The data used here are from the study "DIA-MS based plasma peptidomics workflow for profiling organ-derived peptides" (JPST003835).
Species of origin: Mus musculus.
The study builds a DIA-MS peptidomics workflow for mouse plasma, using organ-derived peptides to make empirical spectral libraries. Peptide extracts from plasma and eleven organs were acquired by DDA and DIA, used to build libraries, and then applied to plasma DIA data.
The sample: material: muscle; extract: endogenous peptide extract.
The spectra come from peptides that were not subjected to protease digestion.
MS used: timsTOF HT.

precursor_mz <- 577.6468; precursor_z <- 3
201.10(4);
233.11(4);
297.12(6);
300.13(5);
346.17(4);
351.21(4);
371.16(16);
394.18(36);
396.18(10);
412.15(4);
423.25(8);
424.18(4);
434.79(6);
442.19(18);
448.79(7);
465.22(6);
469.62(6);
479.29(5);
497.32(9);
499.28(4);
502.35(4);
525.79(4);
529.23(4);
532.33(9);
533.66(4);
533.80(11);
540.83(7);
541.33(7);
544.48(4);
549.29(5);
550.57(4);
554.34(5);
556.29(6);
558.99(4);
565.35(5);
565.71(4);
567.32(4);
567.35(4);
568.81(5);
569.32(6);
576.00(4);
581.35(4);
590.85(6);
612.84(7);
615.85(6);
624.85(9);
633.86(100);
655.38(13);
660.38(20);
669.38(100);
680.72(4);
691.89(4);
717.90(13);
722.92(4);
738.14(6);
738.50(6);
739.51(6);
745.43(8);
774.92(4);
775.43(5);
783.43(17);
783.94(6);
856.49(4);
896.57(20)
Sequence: GAKRVIISAPSADAPMF
Est. probability: 99%
Modifications: none; Mass error: +0.0 ppm; Intensity explained: 64%; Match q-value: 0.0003; Measured neutral mass: 1729.919 Da
Assigned peaks: 669.38 b14(2+), 633.86 b13(2+), 394.18 y3, 896.57 b9, 660.38 b14-H2O(2+), 442.19 int. PSADA, 783.43 b16(2+), 371.16 int. PSAD, 717.90 b15(2+), 624.85 b13-H2O(2+), 497.32 b10(2+), 541.33 b11(2+) 13C, 448.79 b9(2+), 540.83 b11(2+), 297.12 y2, 738.50 b7, 465.22 y4, 775.43 b16-NH3(2+) 13C, 567.35 b12-H2O(2+), 774.92 b16-NH3(2+)